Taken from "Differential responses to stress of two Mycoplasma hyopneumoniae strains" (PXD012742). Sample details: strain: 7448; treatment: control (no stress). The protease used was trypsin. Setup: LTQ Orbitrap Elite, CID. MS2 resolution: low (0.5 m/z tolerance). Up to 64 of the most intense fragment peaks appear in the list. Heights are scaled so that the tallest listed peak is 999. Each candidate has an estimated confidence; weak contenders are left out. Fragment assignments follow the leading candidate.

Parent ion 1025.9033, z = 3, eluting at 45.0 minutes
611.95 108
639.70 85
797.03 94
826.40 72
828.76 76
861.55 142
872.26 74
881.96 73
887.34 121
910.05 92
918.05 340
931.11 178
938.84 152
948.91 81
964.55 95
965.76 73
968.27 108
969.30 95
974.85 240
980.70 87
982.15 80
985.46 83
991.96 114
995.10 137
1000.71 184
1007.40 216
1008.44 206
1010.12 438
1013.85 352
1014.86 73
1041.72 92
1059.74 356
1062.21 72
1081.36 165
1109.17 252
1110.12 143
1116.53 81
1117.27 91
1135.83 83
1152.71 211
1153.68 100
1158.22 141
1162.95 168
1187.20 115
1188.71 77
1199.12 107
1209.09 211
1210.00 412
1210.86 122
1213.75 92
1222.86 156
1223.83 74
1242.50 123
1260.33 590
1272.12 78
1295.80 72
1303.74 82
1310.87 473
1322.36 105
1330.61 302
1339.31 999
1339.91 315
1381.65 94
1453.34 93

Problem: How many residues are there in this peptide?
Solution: 29 residues in total.

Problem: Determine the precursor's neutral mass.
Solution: That works out to 3074.688 Da: (m/z − 1.00728) × 3.

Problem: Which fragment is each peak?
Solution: y11 2+ at 611.95, y14 2+ at 797.03, y15 2+ at 861.55, y16 2+ at 918.05, y26 3+ at 931.11, y17 2+ at 974.85, y18 2+ at 1010.12, y19 2+ at 1059.74, y20 2+ at 1109.17, y21 2+ at 1152.71, b23-H2O 2+ at 1187.20, y22 2+ at 1210.00, y11 at 1222.86, y11 isotope at 1223.83, y23 2+ at 1260.33, y24 2+ at 1310.87, y25 2+ at 1339.31, y27 2+ at 1453.34

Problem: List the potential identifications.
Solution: {"GIDLGTTNSVVAIIENQKPVVLENPNGKR": "99%"}

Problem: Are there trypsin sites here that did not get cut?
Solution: 1 (after K28).

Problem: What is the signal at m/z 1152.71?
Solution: The signal at m/z 1152.71 is annotated y21 2+: the last 21 residues (SVVAIIENQKPVVLENPNGKR), charge 2+.

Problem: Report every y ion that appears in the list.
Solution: y11, y14, y15, y16, y17, y18, y19, y20, y21, y22, y23, y24, y25, y26 and y27.